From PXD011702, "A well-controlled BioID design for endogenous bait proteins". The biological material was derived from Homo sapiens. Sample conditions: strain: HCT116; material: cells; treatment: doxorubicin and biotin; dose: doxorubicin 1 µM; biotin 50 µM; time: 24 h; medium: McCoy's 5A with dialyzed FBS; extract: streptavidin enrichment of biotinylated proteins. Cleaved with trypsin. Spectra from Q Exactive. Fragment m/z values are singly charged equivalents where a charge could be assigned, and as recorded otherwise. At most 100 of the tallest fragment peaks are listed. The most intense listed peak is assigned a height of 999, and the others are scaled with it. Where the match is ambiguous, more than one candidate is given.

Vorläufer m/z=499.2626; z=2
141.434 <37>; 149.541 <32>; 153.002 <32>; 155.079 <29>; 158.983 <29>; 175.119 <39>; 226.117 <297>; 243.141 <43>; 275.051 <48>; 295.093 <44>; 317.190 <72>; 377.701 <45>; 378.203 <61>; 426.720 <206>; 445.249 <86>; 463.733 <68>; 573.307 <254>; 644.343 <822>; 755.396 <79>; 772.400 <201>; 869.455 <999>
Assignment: AGPQAQQAAR
Probability correct: 0.99
PTMs: none
Theoretical neutral mass: 996.5101 Da
Intensity explained: 85%
Protein: Mediator of RNA polymerase II transcription subunit 30 (MED30, Q96HR3)
Organism: Homo sapiens
Neutral mass: 996.511 Da
Termini: one end was not made by the enzyme
Order not shown by the fragments: A1-G2
Fragment annotation: 155.079 = int GP, 175.119 = y1+, 226.117 = b3+, 317.190 = y3+, 426.720 = y8-NH3++, 445.249 = y4+, 573.307 = y5+, 644.343 = y6+, 772.400 = y7+, 869.455 = y8+